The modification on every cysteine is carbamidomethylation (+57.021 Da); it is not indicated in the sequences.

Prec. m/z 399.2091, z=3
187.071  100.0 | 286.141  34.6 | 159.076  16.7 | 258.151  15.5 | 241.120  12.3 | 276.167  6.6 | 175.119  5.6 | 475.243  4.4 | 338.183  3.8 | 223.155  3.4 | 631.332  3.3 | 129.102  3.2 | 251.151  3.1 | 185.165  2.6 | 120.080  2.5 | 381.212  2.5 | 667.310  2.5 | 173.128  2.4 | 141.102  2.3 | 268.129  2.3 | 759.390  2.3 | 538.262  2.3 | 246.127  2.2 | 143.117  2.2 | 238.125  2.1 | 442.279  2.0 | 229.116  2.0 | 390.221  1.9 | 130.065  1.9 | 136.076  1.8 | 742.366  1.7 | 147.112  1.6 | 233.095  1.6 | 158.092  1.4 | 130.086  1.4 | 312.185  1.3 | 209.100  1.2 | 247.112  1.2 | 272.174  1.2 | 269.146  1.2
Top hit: HLWQGVHYR
Confidence: 0.90
Mods: none; Explained intensity: 12%; Neutral mass: 1194.605 Da
Fragment ions: Imm-Y = 136.08 | y1-NH3 = 158.09 | y1 = 175.12 | a2 = 223.16 | y3(2+) = 238.13 | b2 = 251.15 | y2 = 338.18 | y3 = 475.24 | y5 = 631.33 | y6-NH3 = 742.37 | y6 = 759.39

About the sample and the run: Sample origin: Mus musculus. Conditions of this sample: material: liver; extract: carbamyl-lysine peptide immunoenrichment. Digestion protease: trypsin. Fragment spectra were generated by HCD and measured on Orbitrap Fusion Lumos.